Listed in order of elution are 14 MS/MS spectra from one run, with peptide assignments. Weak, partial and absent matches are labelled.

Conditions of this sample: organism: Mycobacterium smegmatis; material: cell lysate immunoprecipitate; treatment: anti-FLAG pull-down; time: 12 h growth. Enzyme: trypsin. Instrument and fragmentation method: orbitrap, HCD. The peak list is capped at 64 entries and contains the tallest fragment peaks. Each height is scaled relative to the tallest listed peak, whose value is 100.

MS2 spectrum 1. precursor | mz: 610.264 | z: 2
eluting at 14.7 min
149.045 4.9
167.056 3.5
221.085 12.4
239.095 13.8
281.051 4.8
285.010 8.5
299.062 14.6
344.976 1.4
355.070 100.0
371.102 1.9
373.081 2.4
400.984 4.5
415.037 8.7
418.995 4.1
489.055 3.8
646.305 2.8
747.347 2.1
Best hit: GNDWTPESGEK
ID confidence: weak, 60%
Fragment ions:
| m/z | ion |
|---|---|
| 646.305 | y6 |
| 747.347 | y7 |

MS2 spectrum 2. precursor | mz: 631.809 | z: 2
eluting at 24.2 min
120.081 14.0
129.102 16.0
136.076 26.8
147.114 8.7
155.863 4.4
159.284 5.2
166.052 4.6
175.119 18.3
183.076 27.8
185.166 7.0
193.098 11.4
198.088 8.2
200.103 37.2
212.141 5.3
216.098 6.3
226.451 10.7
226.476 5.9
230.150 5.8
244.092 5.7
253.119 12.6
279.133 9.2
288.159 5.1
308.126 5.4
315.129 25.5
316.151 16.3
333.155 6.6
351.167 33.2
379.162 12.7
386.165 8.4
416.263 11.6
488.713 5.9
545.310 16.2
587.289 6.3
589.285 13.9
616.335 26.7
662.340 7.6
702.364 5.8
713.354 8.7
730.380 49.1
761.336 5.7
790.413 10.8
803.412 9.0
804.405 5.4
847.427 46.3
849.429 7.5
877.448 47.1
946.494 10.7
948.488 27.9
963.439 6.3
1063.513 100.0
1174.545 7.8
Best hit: AQDAFNAELQR
ID confidence: very strong, 99%
Fragment ions:
| m/z | ion |
|---|---|
| 175.119 | y1 |
| 416.263 | y3 |
| 545.310 | y4 |
| 616.335 | y5 |
| 730.380 | y6 |
| 877.448 | y7 |
| 948.488 | y8 |
| 1063.513 | y9 |
| 200.103 | b2 |
| 315.129 | b3 |
| 386.165 | b4 |
| 713.354 | y6-NH3 |
| 1174.545 | y10-NH3 |
| 587.289 | y10-H2O++ |
| 183.076 | b2-NH3 |
| 216.098 | int. QD-CO |
| 244.092 | int. QD |
| 333.155 | int. AFN |
| 120.081 | imm. F |

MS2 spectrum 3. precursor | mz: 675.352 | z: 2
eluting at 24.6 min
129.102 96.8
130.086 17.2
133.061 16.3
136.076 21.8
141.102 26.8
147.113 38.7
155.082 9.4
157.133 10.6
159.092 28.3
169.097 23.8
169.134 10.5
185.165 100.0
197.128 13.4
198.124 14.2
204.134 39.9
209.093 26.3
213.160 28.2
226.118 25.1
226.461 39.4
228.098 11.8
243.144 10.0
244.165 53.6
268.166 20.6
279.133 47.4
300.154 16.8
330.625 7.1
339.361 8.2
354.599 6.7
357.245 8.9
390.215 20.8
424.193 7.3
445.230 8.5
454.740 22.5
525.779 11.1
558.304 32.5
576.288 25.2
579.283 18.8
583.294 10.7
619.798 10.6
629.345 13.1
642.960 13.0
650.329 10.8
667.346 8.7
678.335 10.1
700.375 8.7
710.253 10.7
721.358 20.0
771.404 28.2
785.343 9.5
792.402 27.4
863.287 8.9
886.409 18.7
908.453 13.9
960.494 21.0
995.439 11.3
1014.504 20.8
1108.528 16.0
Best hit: ALDAAHAAAPAWGK
ID confidence: very strong, 99%
Fragment ions:
| m/z | ion |
|---|---|
| 147.113 | y1 |
| 204.134 | y2 |
| 390.215 | y3 |
| 558.304 | y5 |
| 629.345 | y6 |
| 700.375 | y7 |
| 771.404 | y8 |
| 454.740 | y9++ |
| 525.779 | y11++ |
| 583.294 | y12++ |
| 300.154 | b3 |
| 579.283 | b6 |
| 650.329 | b7 |
| 721.358 | b8 |
| 792.402 | b9 |
| 445.230 | b10++ |
| 960.494 | b11 |
| 129.102 | y1-H2O |
| 130.086 | y1-NH3 |
| 157.133 | a2 |
| 159.092 | imm. W |

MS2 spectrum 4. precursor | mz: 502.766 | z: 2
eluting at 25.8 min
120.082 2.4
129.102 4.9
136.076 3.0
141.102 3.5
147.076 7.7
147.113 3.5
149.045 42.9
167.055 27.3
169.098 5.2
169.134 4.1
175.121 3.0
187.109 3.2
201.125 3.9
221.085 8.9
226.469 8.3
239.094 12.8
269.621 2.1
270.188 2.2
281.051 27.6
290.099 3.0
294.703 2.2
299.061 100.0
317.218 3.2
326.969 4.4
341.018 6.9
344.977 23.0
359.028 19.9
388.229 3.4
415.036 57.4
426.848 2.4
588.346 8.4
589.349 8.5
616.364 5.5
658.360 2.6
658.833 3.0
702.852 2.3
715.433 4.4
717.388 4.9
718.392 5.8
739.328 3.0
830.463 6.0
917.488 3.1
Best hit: SSDVDALGLK
ID confidence: strong, 90%
Fragment ions:
| m/z | ion |
|---|---|
| 147.113 | y1 |
| 317.218 | y3 |
| 616.364 | y6 |
| 715.433 | y7 |
| 830.463 | y8 |
| 917.488 | y9 |
| 290.099 | b3 |
| 129.102 | y1-H2O |
| 147.076 | a2 |

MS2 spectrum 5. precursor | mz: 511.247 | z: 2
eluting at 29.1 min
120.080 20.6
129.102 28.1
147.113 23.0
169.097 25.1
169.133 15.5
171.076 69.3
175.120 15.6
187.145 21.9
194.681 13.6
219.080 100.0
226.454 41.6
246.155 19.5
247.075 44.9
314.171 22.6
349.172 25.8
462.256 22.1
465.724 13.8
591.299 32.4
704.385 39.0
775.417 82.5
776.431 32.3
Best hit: DMALELSDK
ID confidence: very strong, 99%
Fragment ions:
| m/z | ion |
|---|---|
| 147.113 | y1 |
| 349.172 | y3 |
| 462.256 | y4 |
| 591.299 | y5 |
| 704.385 | y6 |
| 775.417 | y7 |
| 247.075 | b2 |
| 129.102 | y1-H2O |
| 219.080 | a2 |
| 314.171 | int. ALE |

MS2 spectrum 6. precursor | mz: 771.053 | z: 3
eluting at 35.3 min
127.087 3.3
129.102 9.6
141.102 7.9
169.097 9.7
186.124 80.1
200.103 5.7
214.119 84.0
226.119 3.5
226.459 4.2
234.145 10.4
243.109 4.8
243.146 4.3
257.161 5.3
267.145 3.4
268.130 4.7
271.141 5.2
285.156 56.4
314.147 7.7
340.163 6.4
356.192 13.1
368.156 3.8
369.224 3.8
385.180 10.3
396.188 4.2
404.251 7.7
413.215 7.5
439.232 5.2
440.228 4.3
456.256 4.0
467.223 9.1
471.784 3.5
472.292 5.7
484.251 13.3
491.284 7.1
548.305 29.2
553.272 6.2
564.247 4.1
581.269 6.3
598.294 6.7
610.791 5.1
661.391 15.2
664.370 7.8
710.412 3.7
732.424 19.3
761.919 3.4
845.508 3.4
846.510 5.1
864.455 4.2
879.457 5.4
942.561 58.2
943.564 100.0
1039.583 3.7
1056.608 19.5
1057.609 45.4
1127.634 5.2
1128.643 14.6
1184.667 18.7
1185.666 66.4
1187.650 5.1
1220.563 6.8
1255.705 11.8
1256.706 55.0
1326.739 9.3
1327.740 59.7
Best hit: ELHTAIAGAVGAPDEPEFHPPR
ID confidence: weak, 60%
Fragment ions:
| m/z | ion |
|---|---|
| 369.224 | y3 |
| 879.457 | y7 |
| 440.228 | y7++ |
| 1220.563 | y10 |
| 610.791 | y10++ |
| 864.455 | b9 |

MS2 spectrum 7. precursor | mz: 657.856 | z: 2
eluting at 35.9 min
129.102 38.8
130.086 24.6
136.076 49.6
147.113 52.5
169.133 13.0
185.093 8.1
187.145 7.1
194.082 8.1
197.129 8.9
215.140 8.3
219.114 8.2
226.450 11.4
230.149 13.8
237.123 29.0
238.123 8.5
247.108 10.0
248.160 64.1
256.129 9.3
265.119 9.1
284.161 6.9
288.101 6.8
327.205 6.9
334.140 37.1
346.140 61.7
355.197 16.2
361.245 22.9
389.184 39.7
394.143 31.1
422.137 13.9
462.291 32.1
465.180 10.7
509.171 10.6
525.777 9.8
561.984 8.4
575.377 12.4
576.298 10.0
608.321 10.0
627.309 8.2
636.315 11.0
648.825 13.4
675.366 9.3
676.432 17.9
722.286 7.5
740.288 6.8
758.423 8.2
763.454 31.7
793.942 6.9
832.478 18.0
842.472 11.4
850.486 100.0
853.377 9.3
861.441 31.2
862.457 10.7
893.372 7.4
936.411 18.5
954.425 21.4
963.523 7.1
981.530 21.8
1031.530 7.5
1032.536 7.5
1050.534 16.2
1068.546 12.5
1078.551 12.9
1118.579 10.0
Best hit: VPSAVWVVDTNK
ID confidence: very strong, 98%
Fragment ions:
| m/z | ion |
|---|---|
| 147.113 | y1 |
| 576.298 | y5 |
| 675.366 | y6 |
| 861.441 | y7 |
| 1118.579 | y10 |
| 608.321 | y11++ |
| 197.129 | b2 |
| 284.161 | b3 |
| 355.197 | b4 |
| 129.102 | y1-H2O |
| 130.086 | y1-NH3 |
| 169.133 | a2 |
| 327.205 | a4 |

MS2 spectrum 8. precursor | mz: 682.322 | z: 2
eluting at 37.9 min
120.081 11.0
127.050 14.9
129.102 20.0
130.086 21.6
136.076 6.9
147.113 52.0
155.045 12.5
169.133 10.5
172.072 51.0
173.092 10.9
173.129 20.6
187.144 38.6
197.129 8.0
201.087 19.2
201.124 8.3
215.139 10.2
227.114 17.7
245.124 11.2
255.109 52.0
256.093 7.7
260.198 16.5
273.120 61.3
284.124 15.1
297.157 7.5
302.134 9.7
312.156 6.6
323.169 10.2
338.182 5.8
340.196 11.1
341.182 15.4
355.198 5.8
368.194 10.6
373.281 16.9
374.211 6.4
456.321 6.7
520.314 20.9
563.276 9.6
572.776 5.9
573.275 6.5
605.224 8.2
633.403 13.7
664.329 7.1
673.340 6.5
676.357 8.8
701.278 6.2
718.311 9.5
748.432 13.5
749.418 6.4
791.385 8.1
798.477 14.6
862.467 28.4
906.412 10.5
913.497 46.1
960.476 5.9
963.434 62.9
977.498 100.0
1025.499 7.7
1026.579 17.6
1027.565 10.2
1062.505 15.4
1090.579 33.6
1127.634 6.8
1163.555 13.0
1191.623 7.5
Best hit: AETVGDDIAWMR
ID confidence: very strong, 99%
Fragment ions:
| m/z | ion |
|---|---|
| 563.276 | y4 |
| 676.357 | y5 |
| 791.385 | y6 |
| 906.412 | y7 |
| 963.434 | y8 |
| 1062.505 | y9 |
| 1163.555 | y10 |
| 201.087 | b2 |
| 302.134 | b3 |
| 573.275 | y10-H2O++ |
| 284.124 | b3-H2O |
| 173.092 | a2 |

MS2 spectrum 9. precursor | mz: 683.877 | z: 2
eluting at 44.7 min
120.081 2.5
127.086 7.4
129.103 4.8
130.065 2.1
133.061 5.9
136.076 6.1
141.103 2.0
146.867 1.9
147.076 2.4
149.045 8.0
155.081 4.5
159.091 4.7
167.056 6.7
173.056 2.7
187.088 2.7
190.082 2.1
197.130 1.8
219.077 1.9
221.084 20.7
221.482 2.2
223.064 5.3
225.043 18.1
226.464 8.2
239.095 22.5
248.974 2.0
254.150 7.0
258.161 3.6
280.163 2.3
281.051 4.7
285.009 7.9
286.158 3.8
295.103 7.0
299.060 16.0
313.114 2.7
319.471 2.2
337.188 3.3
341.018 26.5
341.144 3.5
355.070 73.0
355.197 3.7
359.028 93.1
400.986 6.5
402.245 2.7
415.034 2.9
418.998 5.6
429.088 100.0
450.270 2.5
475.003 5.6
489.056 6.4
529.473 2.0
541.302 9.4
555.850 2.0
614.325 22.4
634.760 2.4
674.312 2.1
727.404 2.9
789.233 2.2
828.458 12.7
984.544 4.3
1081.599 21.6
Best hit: VWPGVTIPDGGIR
ID confidence: strong, 90%
Fragment ions:
| m/z | ion |
|---|---|
| 402.245 | y4 |
| 614.325 | y6 |
| 727.404 | y7 |
| 828.458 | y8 |
| 984.544 | y10 |
| 1081.599 | y11 |
| 541.302 | y11++ |
| 286.158 | b2 |
| 258.161 | a2 |
| 159.091 | imm. W |

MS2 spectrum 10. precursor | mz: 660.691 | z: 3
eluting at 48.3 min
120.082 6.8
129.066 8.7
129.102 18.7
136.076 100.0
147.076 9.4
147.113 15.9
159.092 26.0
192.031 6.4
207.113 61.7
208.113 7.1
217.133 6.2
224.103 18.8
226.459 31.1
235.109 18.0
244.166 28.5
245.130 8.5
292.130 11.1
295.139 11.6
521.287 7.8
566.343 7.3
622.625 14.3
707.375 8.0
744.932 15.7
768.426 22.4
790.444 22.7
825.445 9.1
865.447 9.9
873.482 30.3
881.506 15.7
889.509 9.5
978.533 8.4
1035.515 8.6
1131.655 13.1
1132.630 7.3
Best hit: AYGAEPFIHLLPEGQLPK
ID confidence: strong, 90%
Fragment ions:
| m/z | ion |
|---|---|
| 147.113 | y1 |
| 244.166 | y2 |
| 768.426 | y7 |
| 881.506 | y8 |
| 1131.655 | y10 |
| 744.932 | y13++ |
| 873.482 | y16++ |
| 235.109 | b2 |
| 292.130 | b3 |
| 129.102 | y1-H2O |
| 207.113 | a2 |
| 129.066 | int. GA |
| 217.133 | int. PF-CO |
| 245.130 | int. PF |
| 120.082 | imm. F |
| 136.076 | imm. Y |

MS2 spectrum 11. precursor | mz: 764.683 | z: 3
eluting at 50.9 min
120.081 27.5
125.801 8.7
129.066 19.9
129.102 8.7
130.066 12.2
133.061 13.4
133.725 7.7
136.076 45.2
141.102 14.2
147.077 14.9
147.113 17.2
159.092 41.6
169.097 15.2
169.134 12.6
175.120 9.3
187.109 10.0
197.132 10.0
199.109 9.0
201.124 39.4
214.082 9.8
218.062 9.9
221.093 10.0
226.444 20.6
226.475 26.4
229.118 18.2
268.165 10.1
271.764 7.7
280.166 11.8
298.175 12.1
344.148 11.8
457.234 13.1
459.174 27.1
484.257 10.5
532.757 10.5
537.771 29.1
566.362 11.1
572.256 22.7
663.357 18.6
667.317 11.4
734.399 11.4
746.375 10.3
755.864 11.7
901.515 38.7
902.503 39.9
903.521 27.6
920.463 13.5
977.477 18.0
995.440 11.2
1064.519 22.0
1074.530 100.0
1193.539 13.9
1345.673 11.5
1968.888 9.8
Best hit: DIDDLIMGC(cam)GQPGGEAGFNIGR
ID confidence: strong, 90%
Fragment ions:
| m/z | ion |
|---|---|
| 175.120 | y1 |
| 663.357 | y6 |
| 734.399 | y7 |
| 920.463 | y9 |
| 977.477 | y10 |
| 1074.530 | y11 |
| 537.771 | y11++ |
| 229.118 | b2 |
| 344.148 | b3 |
| 459.174 | b4 |
| 572.256 | b5 |
| 667.317 | b6-H2O |
| 201.124 | a2 |
| 457.234 | int. IDDL |
| 120.081 | imm. F |

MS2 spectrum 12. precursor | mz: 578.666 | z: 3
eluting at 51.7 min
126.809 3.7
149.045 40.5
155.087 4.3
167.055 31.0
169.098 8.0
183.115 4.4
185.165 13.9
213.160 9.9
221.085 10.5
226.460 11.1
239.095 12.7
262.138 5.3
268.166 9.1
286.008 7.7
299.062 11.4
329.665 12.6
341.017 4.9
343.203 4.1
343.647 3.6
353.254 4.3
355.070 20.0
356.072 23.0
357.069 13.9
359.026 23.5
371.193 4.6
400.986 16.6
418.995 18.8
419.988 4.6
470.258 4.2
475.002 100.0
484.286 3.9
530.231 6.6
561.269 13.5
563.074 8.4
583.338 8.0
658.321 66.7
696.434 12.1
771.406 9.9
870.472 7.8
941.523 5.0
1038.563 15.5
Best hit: VILLDAAPAVLPPMGEK
ID confidence: strong, 90%
Fragment ions:
| m/z | ion |
|---|---|
| 561.269 | y5 |
| 658.321 | y6 |
| 329.665 | y6++ |
| 771.406 | y7 |
| 870.472 | y8 |
| 1038.563 | y10 |
| 470.258 | y14+++ |
| 213.160 | b2 |
| 696.434 | b7 |
| 185.165 | a2 |
| 268.166 | int. PAV |
| 371.193 | int. LDAA |

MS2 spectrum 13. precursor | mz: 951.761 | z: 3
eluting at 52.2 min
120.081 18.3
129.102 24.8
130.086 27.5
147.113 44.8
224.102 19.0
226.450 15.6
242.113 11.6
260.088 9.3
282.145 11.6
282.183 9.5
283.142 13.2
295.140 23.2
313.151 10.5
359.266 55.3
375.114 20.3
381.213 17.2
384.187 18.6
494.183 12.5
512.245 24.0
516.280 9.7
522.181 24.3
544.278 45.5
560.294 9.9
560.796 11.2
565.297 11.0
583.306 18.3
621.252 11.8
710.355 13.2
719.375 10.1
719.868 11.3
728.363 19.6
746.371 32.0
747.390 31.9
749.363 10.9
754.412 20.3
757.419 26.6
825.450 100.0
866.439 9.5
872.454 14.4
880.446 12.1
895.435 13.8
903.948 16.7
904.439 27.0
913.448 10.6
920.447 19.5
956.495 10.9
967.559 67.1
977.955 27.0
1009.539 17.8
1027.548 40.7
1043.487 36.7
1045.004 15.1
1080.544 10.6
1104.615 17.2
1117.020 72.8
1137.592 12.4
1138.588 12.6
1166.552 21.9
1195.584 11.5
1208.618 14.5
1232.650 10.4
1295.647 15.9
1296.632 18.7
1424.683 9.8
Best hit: DGSDFVFMDSEDFEQHPLPESLVGR
ID confidence: strong, 90%
Fragment ions:
| m/z | ion |
|---|---|
| 757.419 | y7 |
| 967.559 | y9 |
| 1104.615 | y10 |
| 920.447 | y16++ |
| 977.955 | y17++ |
| 1043.487 | y18++ |
| 1117.020 | y19++ |
| 1166.552 | y20++ |
| 260.088 | b3 |
| 375.114 | b4 |
| 522.181 | b5 |
| 621.252 | b6 |
| 583.306 | int. PESLVG |
| 120.081 | imm. F |

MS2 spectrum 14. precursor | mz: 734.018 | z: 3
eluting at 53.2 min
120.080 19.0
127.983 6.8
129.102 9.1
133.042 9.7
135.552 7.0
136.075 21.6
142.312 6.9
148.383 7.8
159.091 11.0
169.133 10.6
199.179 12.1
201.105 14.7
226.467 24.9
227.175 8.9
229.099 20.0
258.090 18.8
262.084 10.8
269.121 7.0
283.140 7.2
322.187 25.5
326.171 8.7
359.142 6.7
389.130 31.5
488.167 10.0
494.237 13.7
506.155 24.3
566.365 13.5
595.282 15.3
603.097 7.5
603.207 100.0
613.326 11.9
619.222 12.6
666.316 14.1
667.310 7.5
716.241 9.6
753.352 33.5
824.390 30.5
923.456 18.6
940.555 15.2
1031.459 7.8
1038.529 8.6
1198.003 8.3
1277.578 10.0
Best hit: LLDGSDEFTAEVVASATGDFR
ID confidence: strong, 90%
Fragment ions:
| m/z | ion |
|---|---|
| 322.187 | y2 |
| 494.237 | y4 |
| 595.282 | y5 |
| 666.316 | y6 |
| 753.352 | y7 |
| 824.390 | y8 |
| 923.456 | y9 |
| 227.175 | b2 |
| 1277.578 | b12 |
| 1031.459 | b10-H2O |
| 199.179 | a2 |
| 389.130 | int. GSDE |
| 120.080 | imm. F |